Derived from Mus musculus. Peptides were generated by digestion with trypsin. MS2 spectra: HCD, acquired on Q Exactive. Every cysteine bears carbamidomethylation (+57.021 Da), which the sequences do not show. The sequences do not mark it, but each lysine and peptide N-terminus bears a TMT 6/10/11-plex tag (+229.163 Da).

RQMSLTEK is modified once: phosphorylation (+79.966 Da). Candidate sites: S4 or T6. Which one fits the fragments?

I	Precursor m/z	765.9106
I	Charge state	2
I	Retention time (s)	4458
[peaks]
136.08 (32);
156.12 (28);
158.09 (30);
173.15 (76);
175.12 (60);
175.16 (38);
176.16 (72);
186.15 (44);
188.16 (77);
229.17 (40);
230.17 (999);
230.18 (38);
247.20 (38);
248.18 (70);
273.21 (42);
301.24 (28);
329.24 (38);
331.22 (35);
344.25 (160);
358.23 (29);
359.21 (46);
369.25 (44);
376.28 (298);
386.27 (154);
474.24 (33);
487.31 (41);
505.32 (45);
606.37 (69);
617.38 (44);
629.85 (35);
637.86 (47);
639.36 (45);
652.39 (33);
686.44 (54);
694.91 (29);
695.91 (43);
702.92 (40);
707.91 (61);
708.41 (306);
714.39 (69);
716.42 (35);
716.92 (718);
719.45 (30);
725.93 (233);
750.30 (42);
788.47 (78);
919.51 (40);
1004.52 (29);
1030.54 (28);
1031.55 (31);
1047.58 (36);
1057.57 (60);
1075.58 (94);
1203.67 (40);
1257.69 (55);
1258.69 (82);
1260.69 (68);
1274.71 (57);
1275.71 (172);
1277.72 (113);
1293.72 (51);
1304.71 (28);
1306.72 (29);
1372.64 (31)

Checked against y3 at 606.37 and y4 at 719.45: S4 fits, no fit for T6. S4 is the site: RQMS[Phospho]LTEK.

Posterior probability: 0.99
Peak annotations:
  230.17 tag ion
  376.28 y1
  386.27 b1
  487.31 y2-H2O
  505.32 y2
  606.37 y3
  617.38 a3
  714.39 b4-H3PO4
  716.92 parent-H3PO4^2+
  719.45 y4
  788.47 y5-H3PO4
  919.51 y6-H3PO4
  1047.58 y7-H3PO4
  1057.57 b7-H3PO4